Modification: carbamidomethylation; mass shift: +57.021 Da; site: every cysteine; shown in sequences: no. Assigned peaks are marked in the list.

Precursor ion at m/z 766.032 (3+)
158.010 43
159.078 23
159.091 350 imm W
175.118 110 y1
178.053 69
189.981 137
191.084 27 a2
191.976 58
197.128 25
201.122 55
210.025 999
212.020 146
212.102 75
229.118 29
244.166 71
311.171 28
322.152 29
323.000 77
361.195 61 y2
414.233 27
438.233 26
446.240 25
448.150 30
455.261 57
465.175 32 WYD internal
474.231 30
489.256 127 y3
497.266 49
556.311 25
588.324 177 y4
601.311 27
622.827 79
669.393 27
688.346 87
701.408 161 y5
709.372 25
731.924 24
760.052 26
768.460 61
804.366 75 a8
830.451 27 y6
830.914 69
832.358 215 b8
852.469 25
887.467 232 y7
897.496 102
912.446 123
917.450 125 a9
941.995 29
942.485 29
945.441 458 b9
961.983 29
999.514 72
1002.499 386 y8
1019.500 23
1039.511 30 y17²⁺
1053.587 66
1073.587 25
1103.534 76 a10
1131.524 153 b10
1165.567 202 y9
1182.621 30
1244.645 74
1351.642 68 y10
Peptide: SMADRDGVIWYDGELVQWR (confident, 99%)
Modified residues: none
Elemental formula: C102H150N28O31S
Intensity explained: 49%
Taxon: Pseudomonas aeruginosa

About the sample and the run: Material from Pseudomonas aeruginosa PAO1 was analysed. Sample conditions: strain: PAO1; material: cell lysate; medium: iron-starvation medium. The peptides come from proteins digested with trypsin. The data come from Q Exactive.